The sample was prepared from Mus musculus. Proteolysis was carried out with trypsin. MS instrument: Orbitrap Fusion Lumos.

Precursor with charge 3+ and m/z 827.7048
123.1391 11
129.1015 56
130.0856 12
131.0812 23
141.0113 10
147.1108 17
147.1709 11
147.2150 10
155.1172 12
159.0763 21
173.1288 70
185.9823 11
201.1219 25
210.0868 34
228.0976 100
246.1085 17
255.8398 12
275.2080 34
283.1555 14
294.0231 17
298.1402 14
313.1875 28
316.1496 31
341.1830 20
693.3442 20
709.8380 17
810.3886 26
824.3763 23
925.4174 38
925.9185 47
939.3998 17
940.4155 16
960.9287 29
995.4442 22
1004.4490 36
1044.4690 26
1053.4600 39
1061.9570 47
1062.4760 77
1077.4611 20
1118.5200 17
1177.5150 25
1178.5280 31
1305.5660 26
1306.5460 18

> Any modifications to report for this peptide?
Negative.

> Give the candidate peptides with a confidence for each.
ASSIDSASNTELQTHDMSSDEKK
Assignment confidence: confident

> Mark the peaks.
228.0976 (b3-H2O); 173.1288 (internal SI-CO); 129.1015 (y1-H2O); 1061.9570 (y19^2); 925.9185 (y16^2 13C); 1053.4600 (y19-NH3^2); 925.4174 (y16^2); 1004.4490 (y18^2); 275.2080 (y2); 1178.5280 (y10 13C); 316.1496 (internal SID); 960.9287 (y17^2); 1305.5660 (y11); 201.1219 (internal SI); 1177.5150 (y10); 131.0812 (a2); 824.3763 (y7); 995.4442 (y18-H2O^2); 159.0763 (b2); 341.1830 (b4-H2O); 693.3442 (y6); 1118.5200 (y20^2); 147.1108 (y1); 939.3998 (y8); 709.8380 (y12^2); 246.1085 (b3); 298.1402 (internal SID-H2O); 130.0856 (y1-NH3)